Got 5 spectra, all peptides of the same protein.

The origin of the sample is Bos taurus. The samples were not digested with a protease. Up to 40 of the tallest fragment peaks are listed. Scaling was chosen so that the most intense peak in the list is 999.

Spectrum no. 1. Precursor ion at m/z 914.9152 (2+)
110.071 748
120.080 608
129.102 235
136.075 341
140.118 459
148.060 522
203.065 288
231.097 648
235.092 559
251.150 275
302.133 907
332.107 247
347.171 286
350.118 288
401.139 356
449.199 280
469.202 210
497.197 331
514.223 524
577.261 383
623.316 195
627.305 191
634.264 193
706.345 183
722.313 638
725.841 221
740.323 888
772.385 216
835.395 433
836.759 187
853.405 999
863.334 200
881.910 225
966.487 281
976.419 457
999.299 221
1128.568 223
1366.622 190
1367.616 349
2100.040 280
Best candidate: TEAFQYIIDNNGIDSE (secure, 99%)
Ions assigned: 853.405 -> b7, 302.133 -> b3, 740.323 -> b6, 231.097 -> b2, 722.313 -> b6-H2O, 120.080 -> Imm-F, 235.092 -> y2, 148.060 -> y1, 976.419 -> y9, 835.395 -> b7-H2O, 577.261 -> b5, 401.139 -> internal-DNNG, 136.075 -> Imm-Y, 203.065 -> internal-DS, 350.118 -> y3, 347.171 -> internal-AFQ, 966.487 -> b8, 449.199 -> b4, 332.107 -> y3-H2O, 863.334 -> y8, 634.264 -> y6, 1366.622 -> b12

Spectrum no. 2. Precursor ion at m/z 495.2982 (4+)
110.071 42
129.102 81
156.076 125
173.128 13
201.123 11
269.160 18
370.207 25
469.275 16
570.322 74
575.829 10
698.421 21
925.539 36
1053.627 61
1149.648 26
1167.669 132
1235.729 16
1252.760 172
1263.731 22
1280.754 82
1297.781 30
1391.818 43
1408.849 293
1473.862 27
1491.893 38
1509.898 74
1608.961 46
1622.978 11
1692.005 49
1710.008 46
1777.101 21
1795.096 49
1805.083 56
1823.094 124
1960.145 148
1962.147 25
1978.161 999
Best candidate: ARRLIWEKNLKTVTLH (secure, 99%)
Ions assigned: 1978.161 -> prec, 1408.849 -> b11, 1252.760 -> a10, 1167.669 -> b9, 156.076 -> y1, 1823.094 -> b15, 1280.754 -> b10, 1509.898 -> b12, 570.322 -> y5, 1053.627 -> b8, 1805.083 -> b15-H2O, 1795.096 -> a15, 1692.005 -> b14-H2O, 1608.961 -> b13, 1710.008 -> b14, 1391.818 -> b11-NH3, 110.071 -> Imm-H, 1491.893 -> b12-H2O, 925.539 -> b7, 370.207 -> y3, 1263.731 -> b10-NH3, 698.421 -> y6, 269.160 -> y2, 469.275 -> y4, 173.128 -> internal-TV-CO, 201.123 -> internal-TV, 575.829 -> b9-NH3^2+

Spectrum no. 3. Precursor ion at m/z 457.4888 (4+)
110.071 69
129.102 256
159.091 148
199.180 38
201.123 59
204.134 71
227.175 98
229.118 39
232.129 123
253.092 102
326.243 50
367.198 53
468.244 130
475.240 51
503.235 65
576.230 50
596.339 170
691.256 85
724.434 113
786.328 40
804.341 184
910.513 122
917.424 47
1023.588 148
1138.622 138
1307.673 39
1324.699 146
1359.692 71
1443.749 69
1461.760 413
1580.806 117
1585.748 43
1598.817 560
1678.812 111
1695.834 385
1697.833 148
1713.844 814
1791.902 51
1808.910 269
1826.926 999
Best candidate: LDHHWDLWKKTYGK (secure, 99%)
Ions assigned: 1826.926 -> prec, 1713.844 -> y13, 1598.817 -> y12, 1461.760 -> y11, 1695.834 -> y13-H2O, 129.102 -> y1-H2O, 804.341 -> b6, 596.339 -> y5, 1023.588 -> y8, 159.091 -> Imm-W, 1324.699 -> y10, 1138.622 -> y9, 468.244 -> y4, 910.513 -> y7, 1580.806 -> y12-H2O, 724.434 -> y6, 253.092 -> internal-DH, 1359.692 -> b10, 204.134 -> y2, 1443.749 -> y11-H2O, 110.071 -> Imm-H, 503.235 -> b4, 201.123 -> a2, 367.198 -> y3, 475.240 -> a4, 576.230 -> internal-DHHW, 917.424 -> b7, 786.328 -> b6-H2O, 1307.673 -> y10-NH3, 229.118 -> b2

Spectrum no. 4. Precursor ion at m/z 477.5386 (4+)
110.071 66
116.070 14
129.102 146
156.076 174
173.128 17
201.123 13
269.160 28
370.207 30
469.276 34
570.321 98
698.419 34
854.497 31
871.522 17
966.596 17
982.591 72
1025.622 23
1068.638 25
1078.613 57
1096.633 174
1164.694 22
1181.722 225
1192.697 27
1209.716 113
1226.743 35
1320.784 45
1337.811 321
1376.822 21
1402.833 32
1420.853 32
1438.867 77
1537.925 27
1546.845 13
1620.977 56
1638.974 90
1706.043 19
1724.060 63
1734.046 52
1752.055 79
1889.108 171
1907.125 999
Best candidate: RRLIWEKNLKTVTLH (secure, 99%)
Ions assigned: 1907.125 -> prec, 1337.811 -> b10, 1181.722 -> a9, 1096.633 -> b8, 156.076 -> y1, 1209.716 -> b9, 570.321 -> y5, 1638.974 -> b13, 1752.055 -> b14, 1438.867 -> b11, 982.591 -> b7, 110.071 -> Imm-H, 1724.060 -> a14, 1078.613 -> b8-H2O, 1620.977 -> b13-H2O, 1734.046 -> b14-H2O, 1320.784 -> b10-NH3, 469.276 -> y4, 698.419 -> y6, 1420.853 -> b11-H2O, 854.497 -> b6, 370.207 -> y3, 269.160 -> y2, 1537.925 -> b12, 1192.697 -> b9-NH3, 1068.638 -> a8, 173.128 -> internal-TV-CO, 201.123 -> internal-TV

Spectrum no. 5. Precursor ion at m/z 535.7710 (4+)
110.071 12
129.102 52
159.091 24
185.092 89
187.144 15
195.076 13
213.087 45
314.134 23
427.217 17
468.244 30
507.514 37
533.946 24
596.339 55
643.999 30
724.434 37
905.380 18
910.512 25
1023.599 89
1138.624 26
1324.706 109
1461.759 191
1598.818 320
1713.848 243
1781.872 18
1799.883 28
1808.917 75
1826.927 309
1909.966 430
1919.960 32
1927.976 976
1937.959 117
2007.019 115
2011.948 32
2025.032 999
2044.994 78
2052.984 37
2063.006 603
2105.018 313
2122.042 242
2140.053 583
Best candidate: DPTLDHHWDLWKKTYGK (secure, 99%)
Ions assigned: 2025.032 -> y16, 1927.976 -> y15, 2140.053 -> prec, 1909.966 -> y15-H2O, 1598.818 -> y12, 1826.927 -> y14, 1713.848 -> y13, 1461.759 -> y11, 2007.019 -> y16-H2O, 1324.706 -> y10, 1023.599 -> y8, 185.092 -> a2, 1808.917 -> y14-H2O, 596.339 -> y5, 129.102 -> y1-H2O, 213.087 -> b2, 724.434 -> y6, 468.244 -> y4, 1138.624 -> y9, 910.512 -> y7, 159.091 -> Imm-W, 314.134 -> b3, 427.217 -> b4, 195.076 -> b2-H2O, 110.071 -> Imm-H

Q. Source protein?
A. Cathepsin S (CTSS, P25326).

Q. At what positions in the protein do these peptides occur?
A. DPTLDHHWDLWKKTYGK (21-37), LDHHWDLWKKTYGK (24-37), ARRLIWEKNLKTVTLH (47-62), RRLIWEKNLKTVTLH (48-62), TEAFQYIIDNNGIDSE (186-201).

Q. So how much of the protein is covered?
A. That is 49 of 331 residues, so 15%.